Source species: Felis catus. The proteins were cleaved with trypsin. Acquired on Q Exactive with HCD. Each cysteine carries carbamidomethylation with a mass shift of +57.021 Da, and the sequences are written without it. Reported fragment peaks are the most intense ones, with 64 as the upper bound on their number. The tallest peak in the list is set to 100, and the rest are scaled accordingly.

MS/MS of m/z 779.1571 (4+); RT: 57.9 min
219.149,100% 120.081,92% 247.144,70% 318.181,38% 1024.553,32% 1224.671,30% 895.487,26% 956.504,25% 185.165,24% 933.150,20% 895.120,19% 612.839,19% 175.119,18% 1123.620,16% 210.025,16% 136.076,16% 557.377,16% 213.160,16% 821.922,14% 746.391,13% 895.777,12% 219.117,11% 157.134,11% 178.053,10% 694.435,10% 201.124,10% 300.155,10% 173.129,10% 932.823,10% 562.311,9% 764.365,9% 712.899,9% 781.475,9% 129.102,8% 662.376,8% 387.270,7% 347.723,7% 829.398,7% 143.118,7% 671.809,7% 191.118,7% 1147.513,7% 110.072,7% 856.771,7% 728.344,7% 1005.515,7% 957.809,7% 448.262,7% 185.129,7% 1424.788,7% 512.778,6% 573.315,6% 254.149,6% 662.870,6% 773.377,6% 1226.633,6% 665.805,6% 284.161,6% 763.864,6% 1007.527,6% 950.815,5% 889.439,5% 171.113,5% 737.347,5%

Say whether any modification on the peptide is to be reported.
Modifications to report: none.

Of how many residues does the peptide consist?
A total of 28 residues.

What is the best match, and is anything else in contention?
VFALDQNMRPSTDTLTVTVENSHGLLVR (very high, 99%)

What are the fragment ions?
y_1 +R = 175.119, y_3 +LV = 387.270, y_5 +GL = 557.377, y_6 +H = 694.435, y_6^2 = 347.723, y_7 +S = 781.475, y_8^2 +N = 448.262, y_9 +E = 1024.553, y_9^2 = 512.778, y_10 +V = 1123.620, y_10^2 = 562.311, y_11 +T = 1224.671, y_11^2 = 612.839, y_12^2 +V = 662.376, y_13 +T = 1424.788, y_13^2 = 712.899, y_23^3 = 856.771, y_24^3 +D = 895.120, y_25^3 +L = 932.823, y_26^3 +A = 956.504, y_27^3 +F = 1005.515, b_2 +VF = 247.144, b_3 +A = 318.181, y_9-NH3 = 1007.527, a_2 = 219.149, int(GL-CO) = 143.118, int(AL-CO) = 157.134, int(GL) = 171.113, int(TV-CO) = 173.129, int(AL) = 185.129, int(LV-CO) = 185.165, int(TV) = 201.124, int(LV) = 213.160, int(ALD) = 300.155, H immonium = 110.072, F immonium = 120.081, y_25^3+i = 933.150

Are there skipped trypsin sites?
No missed sites.